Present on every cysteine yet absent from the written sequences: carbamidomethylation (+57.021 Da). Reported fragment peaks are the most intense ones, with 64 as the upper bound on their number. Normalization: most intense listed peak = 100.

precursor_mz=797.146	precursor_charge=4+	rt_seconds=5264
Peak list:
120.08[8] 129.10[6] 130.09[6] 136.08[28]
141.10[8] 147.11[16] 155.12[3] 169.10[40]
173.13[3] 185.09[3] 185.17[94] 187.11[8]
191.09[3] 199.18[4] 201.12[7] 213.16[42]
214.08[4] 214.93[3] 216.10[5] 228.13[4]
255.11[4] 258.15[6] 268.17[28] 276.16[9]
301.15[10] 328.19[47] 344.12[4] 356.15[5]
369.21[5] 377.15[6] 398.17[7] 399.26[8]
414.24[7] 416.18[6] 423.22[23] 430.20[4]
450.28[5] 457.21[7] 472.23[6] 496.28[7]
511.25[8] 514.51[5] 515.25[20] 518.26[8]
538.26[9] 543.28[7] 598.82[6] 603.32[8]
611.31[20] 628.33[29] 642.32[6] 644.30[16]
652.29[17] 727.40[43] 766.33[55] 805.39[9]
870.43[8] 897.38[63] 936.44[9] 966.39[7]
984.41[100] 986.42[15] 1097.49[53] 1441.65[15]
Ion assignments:
m/z 147.11: y1+
m/z 276.16: y2+
m/z 423.22: y3+
m/z 652.29: y5+
m/z 766.33: y6+
m/z 897.38: y7+
m/z 984.41: y8+
m/z 1097.49: y9+
m/z 1441.65: y13+
m/z 936.44: y17++
m/z 213.16: b2+
m/z 328.19: b3+
m/z 628.33: b6+
m/z 727.40: b7+
m/z 129.10: y1-H2O+
m/z 130.09: y1-NH3+
m/z 258.15: y2-H2O+
m/z 966.39: y8-H2O+
m/z 496.28: b5-H2O+
m/z 611.31: b6-NH3+
m/z 185.17: a2+
m/z 141.10: internal PA-CO
m/z 169.10: internal PA
m/z 173.13: internal SL-CO
m/z 187.11: internal VS
m/z 201.12: internal SL
m/z 216.10: internal TN
m/z 268.17: internal PAV
m/z 301.15: internal VSN
m/z 344.12: internal NND
m/z 369.21: internal TPAV
m/z 377.15: internal NDF
m/z 414.24: internal SNVI
m/z 416.18: internal DVSN
m/z 518.26: internal PAVYS
m/z 120.08: Imm-F
m/z 136.08: Imm-Y
Putative peptide: VIDVSNVIGTNTTPAVYSGSLLSMNNDFEK (very high)
Modifications: none | Formula: C138H221N35O49S | Calculated monoisotopic mass: 3184.5598 Da | Explained intensity: 82% | Bond coverage: 14 of 29 | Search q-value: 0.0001 | Source protein: Merozoite surface protein P92 (PF92, Q8ID66) | Observed mass: 3184.555 Da | Stretches of unproven order: V1-I2, V4-N6, I8-T13, P14-Y17, S18-L21, N26-D27

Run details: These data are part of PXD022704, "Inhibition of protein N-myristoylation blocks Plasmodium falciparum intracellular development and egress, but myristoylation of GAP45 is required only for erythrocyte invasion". Derived from Plasmodium falciparum 3D7. Recorded for this sample: strain: 3D7; material: schizont-stage parasites (saponin-lysed infected erythrocytes); treatment: vehicle (DMSO); time: 11 hours labelling, 34 to 45 hours post-invasion; medium: RPMI 1640 with Albumax II; extract: YnMyr-labelled proteins, neutravidin enriched. Proteolysis was carried out with trypsin. Measurements were performed with Q Exactive as the instrument.